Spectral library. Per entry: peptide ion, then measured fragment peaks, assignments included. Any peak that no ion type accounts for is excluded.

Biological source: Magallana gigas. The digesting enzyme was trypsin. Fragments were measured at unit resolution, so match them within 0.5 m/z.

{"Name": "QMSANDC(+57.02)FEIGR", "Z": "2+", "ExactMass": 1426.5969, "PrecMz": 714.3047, "peak_list": [[345.31,5,"y3"],[474.30,5,"y4"],[584.79,4,"y10++"],[621.41,4,"y5"],[630.23,2,"b6-NH3"],[647.26,2,"b6"],[705.56,100,"precursor-H2O++"],[790.35,3,"b7-NH3"],[896.46,5,"y7"],[897.42,3,"y7 isotope"],[937.43,2,"b8-NH3"],[1010.42,7,"y8"],[1011.48,3,"y8 isotope"],[1066.44,4,"b9-NH3"],[1067.40,3,"b9-NH3 isotope"],[1081.45,2,"y9"],[1179.41,4,"b10-NH3"]]}
Chance of being right: 0.99

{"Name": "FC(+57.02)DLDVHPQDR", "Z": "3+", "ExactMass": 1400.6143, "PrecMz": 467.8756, "peak_list": [[308.19,11,"b2"],[376.44,49,"y6++"],[423.26,4,"b3"],[433.70,3,"y7++"],[444.45,8,"b7++"],[490.45,11,"y8++"],[515.30,24,"y4"],[516.33,6,"y4 isotope"],[547.94,100,"y9++"],[627.99,30,"y10++"],[651.30,20,"b5"]]}
Chance of being right: 0.90

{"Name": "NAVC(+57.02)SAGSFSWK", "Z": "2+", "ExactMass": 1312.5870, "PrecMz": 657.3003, "peak_list": [[285.19,30,"b3"],[445.24,9,"b4"],[564.86,49,"y10++"],[585.32,11,"b6-H2O"],[600.36,9,"y11++"],[603.34,11,"b6"],[643.23,10,"b7-NH3"],[648.48,53,"precursor-H2O++"],[711.32,28,"y6"],[712.34,13,"y6 isotope"],[782.36,11,"y7"],[869.39,27,"y8"],[870.35,13,"y8 isotope"],[1029.36,100,"y9"],[1030.36,50,"y9 isotope"],[1128.45,23,"y10"],[1129.47,10,"y10 isotope"]]}
Chance of being right: 0.99